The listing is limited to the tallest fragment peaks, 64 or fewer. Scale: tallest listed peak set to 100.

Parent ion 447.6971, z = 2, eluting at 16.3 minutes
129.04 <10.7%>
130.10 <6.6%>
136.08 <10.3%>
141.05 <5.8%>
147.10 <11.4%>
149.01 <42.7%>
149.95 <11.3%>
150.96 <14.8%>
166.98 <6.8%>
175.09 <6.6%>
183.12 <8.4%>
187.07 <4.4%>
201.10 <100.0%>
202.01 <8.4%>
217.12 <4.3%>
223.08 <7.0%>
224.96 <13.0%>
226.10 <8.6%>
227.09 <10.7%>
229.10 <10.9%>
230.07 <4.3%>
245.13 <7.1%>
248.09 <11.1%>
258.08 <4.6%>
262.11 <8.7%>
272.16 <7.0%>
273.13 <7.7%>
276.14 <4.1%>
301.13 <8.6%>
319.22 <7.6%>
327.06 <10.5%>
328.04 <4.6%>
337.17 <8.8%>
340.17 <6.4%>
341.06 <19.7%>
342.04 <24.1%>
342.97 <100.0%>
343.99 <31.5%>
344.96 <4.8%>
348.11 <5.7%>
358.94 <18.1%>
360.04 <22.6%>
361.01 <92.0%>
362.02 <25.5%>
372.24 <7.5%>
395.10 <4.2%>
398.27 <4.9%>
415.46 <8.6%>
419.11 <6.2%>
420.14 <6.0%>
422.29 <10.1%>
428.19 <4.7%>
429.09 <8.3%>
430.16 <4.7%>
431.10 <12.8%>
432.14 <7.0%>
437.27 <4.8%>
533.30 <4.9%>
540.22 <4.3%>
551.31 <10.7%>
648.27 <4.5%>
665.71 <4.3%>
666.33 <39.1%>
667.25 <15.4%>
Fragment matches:
201.10	a2
666.33	y6
667.25	y6 isotope
147.10	y1
248.09	y2
229.10	b2
551.31	y5
129.04	y1-H2O
422.29	y4
301.13	y3-H2O
319.22	y3
533.30	y5-H2O
648.27	y6-H2O
Call: DLDECATK [confident]
Formula: C35H59N9O16S
Monoisotopic mass: 893.3800 Da
Mass error: -0.4 ppm
Explained intensity: 27%
Cleavages seen: 6 of 7
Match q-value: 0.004
Protein match: Fibrillin-1 (Fbn1, Q61554)
Protein's organism: Mus musculus
Neutral mass: 893.380 Da

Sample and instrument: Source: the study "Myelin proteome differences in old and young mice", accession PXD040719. The sample was prepared from Mus musculus. Recorded for this sample: strain: C57BL/6J; material: sciatic nerve myelin fraction (pooled nerves); extract: myelin isolated by sucrose gradient ultracentrifugation. Proteolytic enzyme: trypsin. The instrument in this experiment was Orbitrap Fusion Lumos; ions were fragmented by HCD. Expect fragment mass errors of up to 0.5 m/z.